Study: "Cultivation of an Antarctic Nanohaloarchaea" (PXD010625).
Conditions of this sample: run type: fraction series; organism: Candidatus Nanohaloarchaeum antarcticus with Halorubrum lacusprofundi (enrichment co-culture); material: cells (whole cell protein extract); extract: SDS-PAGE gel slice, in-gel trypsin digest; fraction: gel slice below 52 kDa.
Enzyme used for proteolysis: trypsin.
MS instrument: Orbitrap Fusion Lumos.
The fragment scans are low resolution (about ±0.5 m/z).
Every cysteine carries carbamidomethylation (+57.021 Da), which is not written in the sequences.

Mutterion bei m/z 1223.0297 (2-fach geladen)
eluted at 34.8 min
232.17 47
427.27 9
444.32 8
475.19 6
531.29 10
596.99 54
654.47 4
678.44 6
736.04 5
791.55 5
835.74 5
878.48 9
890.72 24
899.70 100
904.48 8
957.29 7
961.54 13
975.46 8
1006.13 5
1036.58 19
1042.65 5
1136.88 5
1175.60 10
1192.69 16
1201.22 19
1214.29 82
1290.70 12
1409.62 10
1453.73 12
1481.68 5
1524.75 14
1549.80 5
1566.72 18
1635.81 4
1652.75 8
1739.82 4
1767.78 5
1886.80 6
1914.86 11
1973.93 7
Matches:
  (+42.01)-MMGGNDQQAYDRGTSLFSPDGR	high
Formula: C100H153N31O37S2
Theoretical neutral mass: 2444.0485 Da
Cleavages seen: 15 of 21
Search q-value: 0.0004
Observed mass: 2444.045 Da
Order not shown by the fragments: M2-G3, G4-D6, G13-T14, P19-D20, G21-R22
Fragment annotation: y16²⁺ (899.70) | precursor-H2O²⁺ (1214.29) | y11²⁺ (596.99) | y2 (232.17) | y16-H2O²⁺ (890.72) | y10 (1036.58) | y11 (1192.69) | y14-NH3 (1524.75) | y9-H2O (961.54) | y13-NH3 (1453.73) | y12-NH3 (1290.70) | b17 (1914.86) | y11-NH3 (1175.60) | b12 (1409.62) | y5 (531.29) | y8 (878.48) | y4-NH3 (427.27) | y15-NH3 (1652.75) | b9 (975.46) | y4 (444.32) | b8 (904.48) | a18 (1973.93) | y6 (678.44) | a17 (1886.80) | b16 (1767.78) | y19²⁺ (1042.65) | y15²⁺ (835.74) | b14-H2O (1549.80) | y13²⁺ (736.04) | y21²⁺ (1136.88) | y7 (791.55) | y12²⁺ (654.47) | a16 (1739.82)